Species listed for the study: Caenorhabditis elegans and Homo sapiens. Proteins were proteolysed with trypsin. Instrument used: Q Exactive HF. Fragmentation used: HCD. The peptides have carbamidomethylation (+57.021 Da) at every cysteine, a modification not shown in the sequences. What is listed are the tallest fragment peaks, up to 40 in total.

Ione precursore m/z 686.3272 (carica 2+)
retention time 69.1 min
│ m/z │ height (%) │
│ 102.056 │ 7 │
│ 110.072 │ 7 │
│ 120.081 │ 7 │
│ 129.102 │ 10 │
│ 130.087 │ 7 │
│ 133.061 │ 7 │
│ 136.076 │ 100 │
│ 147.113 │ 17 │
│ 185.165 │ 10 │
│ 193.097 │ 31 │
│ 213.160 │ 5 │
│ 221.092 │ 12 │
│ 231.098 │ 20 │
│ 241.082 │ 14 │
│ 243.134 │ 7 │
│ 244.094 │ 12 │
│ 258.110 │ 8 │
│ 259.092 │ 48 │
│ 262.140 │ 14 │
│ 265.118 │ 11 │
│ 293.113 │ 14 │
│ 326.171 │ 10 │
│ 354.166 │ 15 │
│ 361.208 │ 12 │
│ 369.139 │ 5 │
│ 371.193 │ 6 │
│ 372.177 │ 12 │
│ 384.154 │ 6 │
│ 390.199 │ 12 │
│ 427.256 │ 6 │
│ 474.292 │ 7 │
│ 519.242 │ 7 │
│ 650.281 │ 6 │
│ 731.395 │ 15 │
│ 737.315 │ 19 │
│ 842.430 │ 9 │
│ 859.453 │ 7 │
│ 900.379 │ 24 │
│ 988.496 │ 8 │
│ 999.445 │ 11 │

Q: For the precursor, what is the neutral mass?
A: It is 1370.640 Da, since (m/z − 1.00728) × 2 gives that value.

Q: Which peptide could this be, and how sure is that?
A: GYYEQGAEIVDK - very high

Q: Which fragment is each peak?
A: 136.076 -> imm Y, 193.097 -> a2, 147.113 -> y1, 731.395 -> y7, 262.140 -> y2, 293.113 -> int(YE), 361.208 -> y3, 221.092 -> b2, 265.118 -> int(YE-CO), 185.165 -> int(IV-CO), 129.102 -> y1-H2O, 842.430 -> y8-NH3, 258.110 -> int(EQ), 988.496 -> y9, 474.292 -> y4, 243.134 -> int(EI), 130.087 -> y1-NH3, 859.453 -> y8, 102.056 -> imm E, 384.154 -> b3, 371.193 -> int(GAEI), 213.160 -> int(IV)
Probably mixed in: EEIVYSMENEK/2 at m/z 685.81, with 259.092 -> b2, 372.177 -> b3, 390.199 -> y3, 519.242 -> y4, 650.281 -> y5, 737.315 -> y6, 900.379 -> y7, 999.445 -> y8